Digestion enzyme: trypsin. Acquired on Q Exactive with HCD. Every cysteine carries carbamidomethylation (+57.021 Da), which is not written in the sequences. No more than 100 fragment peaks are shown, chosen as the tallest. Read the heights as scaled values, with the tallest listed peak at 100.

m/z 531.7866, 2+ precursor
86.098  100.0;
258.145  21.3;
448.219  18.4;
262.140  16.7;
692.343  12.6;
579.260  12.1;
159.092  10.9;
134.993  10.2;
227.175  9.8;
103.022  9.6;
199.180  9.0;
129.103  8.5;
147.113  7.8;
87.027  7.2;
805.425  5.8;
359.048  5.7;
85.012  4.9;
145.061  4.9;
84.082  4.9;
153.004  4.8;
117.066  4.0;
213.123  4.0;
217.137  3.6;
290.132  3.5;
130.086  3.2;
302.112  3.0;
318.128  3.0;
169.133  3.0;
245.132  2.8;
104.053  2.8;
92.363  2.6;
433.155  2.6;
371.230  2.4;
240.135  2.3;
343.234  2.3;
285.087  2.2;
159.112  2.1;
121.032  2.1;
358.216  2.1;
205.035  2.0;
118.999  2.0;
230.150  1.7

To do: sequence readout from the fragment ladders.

The 2+ precursor at m/z 531.7866 corresponds to a neutral mass of 1061.559 Da.

Reading from the C-terminal end, the y series starts at water plus a proton (19.018):
y1 147.113: +128.095 = K
y2 262.140: +115.027 = D
y3 448.219: +186.079 = W
y4 579.260: +131.041 = M
y5 692.343: +113.083 = L/I
y6 805.425: +113.082 = L/I
MH+ - last y ion: 257.14 = perhaps E + K, or R + T (order unknown)

Reading the b ions from the N-terminus, with a proton (1.007) as the start:
b2 145.061: +144.054 = perhaps G + S (order unknown)
b3 258.145: +113.084 = L/I
b4 371.230: +113.085 = L/I

These steps get as far as (144.054 Da)LLLMWDK, leaving the gaps open. Any L could be I.

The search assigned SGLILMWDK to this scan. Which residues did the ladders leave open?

SG weighs 144.053, for the gap of 144.054.
The peptide's calculated mass is 1061.558 Da.

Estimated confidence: 0.99
Labelled peaks: {"84.08": "Imm-K-NH3", "86.10": "Imm-L/I", "104.05": "Imm-M", "117.07": "a2", "129.10": "y1-H2O", "130.09": "y1-NH3", "145.06": "b2", "147.11": "y1", "159.09": "Imm-W", "199.18": "int(LI-CO)", "217.14": "int(LM-CO)", "227.18": "int(LI)", "230.15": "a3", "240.14": "b3-H2O", "245.13": "int(LM)", "258.15": "b3", "262.14": "y2", "290.13": "y4^2+", "302.11": "int(WD)", "318.13": "int(MW)", "343.23": "a4", "358.22": "int(ILM)", "371.23": "b4", "433.16": "int(MWD)", "448.22": "y3", "579.26": "y4", "692.34": "y5", "805.43": "y6"}